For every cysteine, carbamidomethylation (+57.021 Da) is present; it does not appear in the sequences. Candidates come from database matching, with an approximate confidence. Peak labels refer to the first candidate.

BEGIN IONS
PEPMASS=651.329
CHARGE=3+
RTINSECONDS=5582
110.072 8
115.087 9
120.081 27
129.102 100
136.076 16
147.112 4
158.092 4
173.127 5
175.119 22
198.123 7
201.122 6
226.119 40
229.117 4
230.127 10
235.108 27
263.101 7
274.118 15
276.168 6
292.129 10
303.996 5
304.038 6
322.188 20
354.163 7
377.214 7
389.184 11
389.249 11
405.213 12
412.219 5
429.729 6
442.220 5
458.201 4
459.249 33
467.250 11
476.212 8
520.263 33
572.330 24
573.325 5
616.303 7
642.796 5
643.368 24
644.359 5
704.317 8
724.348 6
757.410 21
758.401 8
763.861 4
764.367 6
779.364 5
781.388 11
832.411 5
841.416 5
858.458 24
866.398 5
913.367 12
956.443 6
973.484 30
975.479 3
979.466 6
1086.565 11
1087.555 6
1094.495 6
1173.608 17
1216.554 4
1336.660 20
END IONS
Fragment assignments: 175.119 y1+, 322.188 y2+, 459.249 y3+, 230.127 y3++, 572.330 y4+, 643.368 y5+, 757.410 y6+, 858.458 y7+, 429.729 y7++, 973.484 y8+, 1086.565 y9+, 1173.608 y10+, 1336.660 y11+, 781.388 y13++, 263.101 b2+, 616.303 b5+, 779.364 b6+, 866.398 b7+, 1094.495 b9+, 158.092 y1-NH3+, 442.220 y3-NH3+, 841.416 y7-NH3+, 956.443 y8-NH3+, 724.348 y12-NH3++, 235.108 a2+, 173.127 int SL-CO, 198.123 int PQ-CO, 201.122 int SL, 226.119 int PQ, 229.117 int LD, 276.168 int FK, 292.129 int QY, 389.184 int PQY, 476.212 int PQYS, 110.072 imm H, 120.081 imm F, 136.076 imm Y
Rank 1: DFKPQYSLDTNALHFR
Chance of being right: 99%
Other contenders: none in contention
PTMs: none
Chemical formula: C89H130N24O26
Calculated monoisotopic mass: 1950.9588 Da
Measured neutral mass: 1950.965 Da

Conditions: The sample comes from Helicobacter cinaedi CCUG 18818 = ATCC BAA-847. Recorded for this sample: strain: ATCC BAA-847. Proteins were proteolysed with trypsin. Source instrument: Q Exactive HF.